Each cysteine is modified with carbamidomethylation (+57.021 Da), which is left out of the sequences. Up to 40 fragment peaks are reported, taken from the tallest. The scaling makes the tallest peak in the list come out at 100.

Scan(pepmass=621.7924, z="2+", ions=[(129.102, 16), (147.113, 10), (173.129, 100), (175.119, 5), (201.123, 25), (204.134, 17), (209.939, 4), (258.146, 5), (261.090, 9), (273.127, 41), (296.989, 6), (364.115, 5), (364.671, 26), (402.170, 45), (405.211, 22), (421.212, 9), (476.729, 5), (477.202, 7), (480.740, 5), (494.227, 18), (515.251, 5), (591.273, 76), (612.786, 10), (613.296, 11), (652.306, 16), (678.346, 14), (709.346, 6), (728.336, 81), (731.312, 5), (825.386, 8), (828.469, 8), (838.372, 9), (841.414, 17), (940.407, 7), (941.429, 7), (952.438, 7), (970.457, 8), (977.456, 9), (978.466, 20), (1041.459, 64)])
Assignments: 147.113 (y1 +K), 204.134 (y2 +G), 405.211 (y5 +GGS), 591.273 (y7 +GE), 728.336 (y8 +H), 364.671 (y8²⁺), 841.414 (y9 +L), 421.212 (y9²⁺), 970.457 (y10 +E), 273.127 (b2 +[+27.9949]-LM), 402.170 (b3 +E), 515.251 (b4 +L), 652.306 (b5 +H), 709.346 (b6 +G), 838.372 (b7 +E), 952.438 (b9 +GG), 129.102 (y1-H2O), 476.729 (y10-H2O²⁺), 612.786 (prec-H2O²⁺), 261.090 (internal-ME)
Ranked matches:
1. [+27.9949]-LMELHGEGGSGK	0.85
2. another sequence or form	0.15
Mods: formylation on the N-terminus; Molecular formula: C51H83N15O19S; Monoisotopic mass: 1241.5710 Da; Precursor error: -0.6 ppm; Intensity explained: 57%; Cleavages seen: 9 of 11; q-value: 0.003; From protein: Small ribosomal subunit protein eS1 (Q95V35); Protein positions: 231-242; Neutral mass: 1241.570 Da

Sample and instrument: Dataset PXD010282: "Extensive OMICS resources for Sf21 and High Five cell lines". The study covers Spodoptera frugiperda and Trichoplusia ni. Sample details: strain: High Five; material: cells; extract: tryptic peptides, high pH reversed-phase prefractionated; method: MaxQuant Andromeda peak list, HCD FTMS. The sample was digested using trypsin. These are deconvoluted peaks, so an ion of higher charge, the precursor included, can appear at its 1+ m/z.